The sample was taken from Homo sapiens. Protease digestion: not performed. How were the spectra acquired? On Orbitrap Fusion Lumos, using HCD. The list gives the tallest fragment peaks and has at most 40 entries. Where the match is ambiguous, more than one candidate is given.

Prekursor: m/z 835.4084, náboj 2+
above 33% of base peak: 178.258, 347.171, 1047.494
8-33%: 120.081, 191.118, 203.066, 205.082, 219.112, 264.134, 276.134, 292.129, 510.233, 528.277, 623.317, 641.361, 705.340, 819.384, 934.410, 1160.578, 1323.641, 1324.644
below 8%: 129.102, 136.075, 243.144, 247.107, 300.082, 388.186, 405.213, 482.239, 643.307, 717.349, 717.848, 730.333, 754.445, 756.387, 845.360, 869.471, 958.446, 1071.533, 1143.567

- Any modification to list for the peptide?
  The answer is no.

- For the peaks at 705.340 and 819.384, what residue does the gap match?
  The separation is 114.044, consistent with asparagine (N) at residue mass 114.043.

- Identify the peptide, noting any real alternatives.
  AFQYIIDNKGIDSDA
Assignment confidence: 99%
Competing matches: -

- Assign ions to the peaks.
  347.171 b_3 | 1047.494 y_10 | 191.118 a_2 | 510.233 b_4 | 934.410 y_9 | 219.112 b_2 | 1160.578 y_11 | 1324.644 y_12 isotope | 1323.641 y_12 | 819.384 y_8 | 120.081 F immonium | 276.134 int(FQ) | 292.129 int(QY) | 623.317 b_5 | 203.066 int(DS) | 705.340 y_7 | 205.082 y_2 | 264.134 int(QY-CO) | 482.239 a_4 | 405.213 int(QYI) | 136.075 Y immonium | 717.848 y_13-H2O++ isotope | 243.144 int(NK) | 717.349 y_13-H2O++